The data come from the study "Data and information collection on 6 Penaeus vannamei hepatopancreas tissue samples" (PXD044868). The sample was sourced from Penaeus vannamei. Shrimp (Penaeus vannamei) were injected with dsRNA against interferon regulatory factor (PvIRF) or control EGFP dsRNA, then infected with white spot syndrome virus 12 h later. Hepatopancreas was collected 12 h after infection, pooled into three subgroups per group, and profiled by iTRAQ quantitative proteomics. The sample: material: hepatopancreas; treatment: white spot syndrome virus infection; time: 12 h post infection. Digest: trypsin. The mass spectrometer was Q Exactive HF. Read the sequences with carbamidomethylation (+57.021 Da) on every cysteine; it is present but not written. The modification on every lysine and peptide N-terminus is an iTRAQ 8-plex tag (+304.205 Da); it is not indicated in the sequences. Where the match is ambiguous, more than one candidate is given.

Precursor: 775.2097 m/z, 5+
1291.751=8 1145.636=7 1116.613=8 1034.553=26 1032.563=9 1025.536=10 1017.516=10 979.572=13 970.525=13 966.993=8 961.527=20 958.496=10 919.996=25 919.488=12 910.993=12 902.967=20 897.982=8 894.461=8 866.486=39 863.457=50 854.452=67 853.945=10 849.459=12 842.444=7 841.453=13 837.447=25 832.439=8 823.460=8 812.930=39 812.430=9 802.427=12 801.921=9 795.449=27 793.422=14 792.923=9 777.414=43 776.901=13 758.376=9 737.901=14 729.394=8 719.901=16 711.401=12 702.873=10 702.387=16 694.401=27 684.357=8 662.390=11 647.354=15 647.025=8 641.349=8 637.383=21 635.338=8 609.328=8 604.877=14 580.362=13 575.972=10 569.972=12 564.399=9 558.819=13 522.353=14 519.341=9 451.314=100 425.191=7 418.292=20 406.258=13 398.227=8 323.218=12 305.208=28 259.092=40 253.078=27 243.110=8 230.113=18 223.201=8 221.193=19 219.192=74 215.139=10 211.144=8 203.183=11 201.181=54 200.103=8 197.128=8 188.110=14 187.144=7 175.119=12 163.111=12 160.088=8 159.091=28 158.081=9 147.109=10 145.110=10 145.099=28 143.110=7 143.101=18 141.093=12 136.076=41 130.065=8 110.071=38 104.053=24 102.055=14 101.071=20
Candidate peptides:
* TLQEKDDDATLTQMAQAWTHIATGGEK 0.99
Modified residues: only the fixed ones | Mass error: -1.8 ppm | Intensity explained: 58% | Cleavages seen: 23 of 26 | Protein: Coatomer subunit epsilon (C7M84_001390, A0A423TTZ4) | Protein positions: 161-187 | Species: Penaeus vannamei | Observed mass: 3871.012 Da
Peak labels: Imm-Q (101.071); Imm-E (102.055); Imm-M (104.053); Imm-H (110.071); Imm-W (159.091); int. TL-CO (187.144); int. TL-H2O (197.128); int. AQ (200.103); int. TL (215.139); int. TQ (230.113); y5 2+ (398.227); b1 (406.258); int. WTH (425.191); y1 (451.314); b2 (519.341); y8 2+ (558.819); y2 (580.362); b5 2+ (604.877); y3 (637.383); b6 2+ (662.390); y4 (694.401); y10 2+ (702.387); b7-NH3 2+ (711.401); b7 2+ (719.901); y11-NH3 2+ (729.394); y11 2+ (737.901); b8 2+ (777.414); y12-H2O 2+ (792.923); y12-NH3 2+ (793.422); y5 (795.449); y12 2+ (801.921); y12 2+ isotope (802.427); b9 2+ (812.930); y13 2+ (837.447); y6-NH3 (849.459); b10-H2O 2+ (854.452); b10 2+ (863.457); y6 (866.486); y14-NH3 2+ (894.461); y14 2+ (902.967); b11-H2O 2+ (910.993); b11 2+ (919.996); y15-NH3 2+ (958.496); b12-H2O 2+ (961.527); y15 2+ (966.993); b12 2+ (970.525); y7 (979.572); y16 2+ (1017.516); b13-H2O 2+ (1025.536); b13 2+ (1034.553); y8 (1116.613)